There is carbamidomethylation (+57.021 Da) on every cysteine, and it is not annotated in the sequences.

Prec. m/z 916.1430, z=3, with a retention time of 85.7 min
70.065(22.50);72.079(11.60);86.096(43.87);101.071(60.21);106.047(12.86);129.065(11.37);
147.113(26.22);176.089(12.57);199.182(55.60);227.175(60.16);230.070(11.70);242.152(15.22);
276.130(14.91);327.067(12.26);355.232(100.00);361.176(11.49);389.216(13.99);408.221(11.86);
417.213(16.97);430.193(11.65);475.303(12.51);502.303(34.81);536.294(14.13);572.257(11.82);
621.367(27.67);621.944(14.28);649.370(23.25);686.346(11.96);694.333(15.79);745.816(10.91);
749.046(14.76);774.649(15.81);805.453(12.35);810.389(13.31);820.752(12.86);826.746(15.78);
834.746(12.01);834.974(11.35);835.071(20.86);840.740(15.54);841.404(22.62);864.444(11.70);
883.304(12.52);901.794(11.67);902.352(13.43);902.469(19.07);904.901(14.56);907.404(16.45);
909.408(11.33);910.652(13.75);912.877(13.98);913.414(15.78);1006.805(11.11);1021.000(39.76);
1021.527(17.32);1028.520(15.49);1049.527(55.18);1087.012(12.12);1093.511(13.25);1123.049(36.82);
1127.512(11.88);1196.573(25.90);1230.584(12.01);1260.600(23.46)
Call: IIQFFGPTNDKSVHNDFAQQVGLK[Carbamyl]
Probability correct: 0.30
Other contenders: IIQFFGPTNDK[Carbamyl]SVHNDFAQQVGLK (confidence 0.05)
The peaks do not settle the modification site.
Peak labels (first sequence):
70.065(22.50) Imm-P;72.079(11.60) Imm-V;86.096(43.87) Imm-L/I;101.071(60.21) Imm-Q;106.047(12.86) ?;129.065(11.37) ?;
147.113(26.22) ?;176.089(12.57) ?;199.182(55.60) a_2;227.175(60.16) b_2;230.070(11.70) ?;242.152(15.22) ?;
276.130(14.91) ?;327.067(12.26) ?;355.232(100.00) b_3;361.176(11.49) ?;389.216(13.99) internal-IQF;408.221(11.86) ?;
417.213(16.97) ?;430.193(11.65) ?;475.303(12.51) ?;502.303(34.81) b_4;536.294(14.13) ?;572.257(11.82) ?;
621.367(27.67) ?;621.944(14.28) ?;649.370(23.25) b_5;686.346(11.96) ?;694.333(15.79) ?;745.816(10.91) ?;
749.046(14.76) ?;774.649(15.81) ?;805.453(12.35) ?;810.389(13.31) ?;820.752(12.86) ?;826.746(15.78) ?;
834.746(12.01) ?;834.974(11.35) ?;835.071(20.86) ?;840.740(15.54) y_22+++;841.404(22.62) b_15-NH3++;864.444(11.70) ?;
883.304(12.52) ?;901.794(11.67) ?;902.352(13.43) ?;902.469(19.07) ?;904.901(14.56) ?;907.404(16.45) ?;
909.408(11.33) ?;910.652(13.75) ?;912.877(13.98) ?;913.414(15.78) ?;1006.805(11.11) ?;1021.000(39.76) y_18++;
1021.527(17.32) ?;1028.520(15.49) ?;1049.527(55.18) y_19++;1087.012(12.12) ?;1093.511(13.25) ?;1123.049(36.82) y_20++;
1127.512(11.88) ?;1196.573(25.90) y_21++;1230.584(12.01) ?;1260.600(23.46) y_22++

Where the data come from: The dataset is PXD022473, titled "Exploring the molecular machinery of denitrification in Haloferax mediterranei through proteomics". Sample species: Haloferax mediterranei ATCC 33500. Sample conditions: strain: R-4 (ATCC 33500); material: membrane fraction (detergent micelles); genotype: wild type; treatment: anaerobic with 50 mM nitrate (denitrifying); time: 6 days anaerobic incubation; medium: 20% salt water with 0.5% yeast extract; extract: Triton X-100 solubilised membrane proteins; method: reversed-phase peptide LC, positive ESI QTOF, Auto MS/MS. Digestion enzyme: trypsin. The spectra were recorded with CID fragmentation.